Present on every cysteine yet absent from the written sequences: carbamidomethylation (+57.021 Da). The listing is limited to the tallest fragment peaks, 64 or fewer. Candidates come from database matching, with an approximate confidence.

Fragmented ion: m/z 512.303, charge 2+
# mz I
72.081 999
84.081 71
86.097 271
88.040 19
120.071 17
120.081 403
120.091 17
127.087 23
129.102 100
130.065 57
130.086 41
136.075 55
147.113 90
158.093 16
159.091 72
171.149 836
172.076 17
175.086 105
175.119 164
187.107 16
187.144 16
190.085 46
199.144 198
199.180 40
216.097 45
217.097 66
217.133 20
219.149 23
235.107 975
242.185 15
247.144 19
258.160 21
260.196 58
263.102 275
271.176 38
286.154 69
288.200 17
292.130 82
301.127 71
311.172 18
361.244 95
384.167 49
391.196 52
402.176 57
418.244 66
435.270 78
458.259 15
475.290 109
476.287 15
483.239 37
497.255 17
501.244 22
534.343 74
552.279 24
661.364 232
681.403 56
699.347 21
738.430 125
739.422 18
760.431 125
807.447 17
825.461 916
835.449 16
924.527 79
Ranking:
  VVSGFVFLR, very strong, 99%
PTMs: none
Calculated monoisotopic mass: 1022.5913 Da
Explained intensity: 58%
Cleavages seen: 8 of 8
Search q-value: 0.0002
From protein: Ras GTPase-activating protein 1 (DPMN_111117, A0A9D4KEG4)
Residues: 409-417
Protein's organism: Dreissena polymorpha
Order taken from the database: none
Peak identities:
72.081 immonium V
86.097 immonium L/I
120.081 immonium F
158.093 y1-NH3+
171.149 a2+
175.119 y1+
187.107 internal VS
199.144 b2+
219.149 internal FV-CO
247.144 internal FV
271.176 y2-NH3+
288.200 y2+
292.130 internal SGF
391.196 internal VSGF
418.244 y3-NH3+
435.270 y3+
534.343 y4+
681.403 y5+
738.430 y6+
807.447 y7-H2O+
825.461 y7+
924.527 y8+
Further peaks fit a co-eluting peptide: DFVWNTLK (2+, m/z 511.77): y1+ 147.113, y2+ 260.196, b2+ 263.102, y3+ 361.244, y4+ 475.290, y5+ 661.364, y6+ 760.431

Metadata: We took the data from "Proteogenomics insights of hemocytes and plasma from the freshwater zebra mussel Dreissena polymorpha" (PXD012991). organism=Dreissena polymorpha. Proteins run briefly into SDS-PAGE, excised as a single band, trypsin digested; peptides analysed by LC-MS/MS on a Q Exactive HF. Digestion was done with trypsin.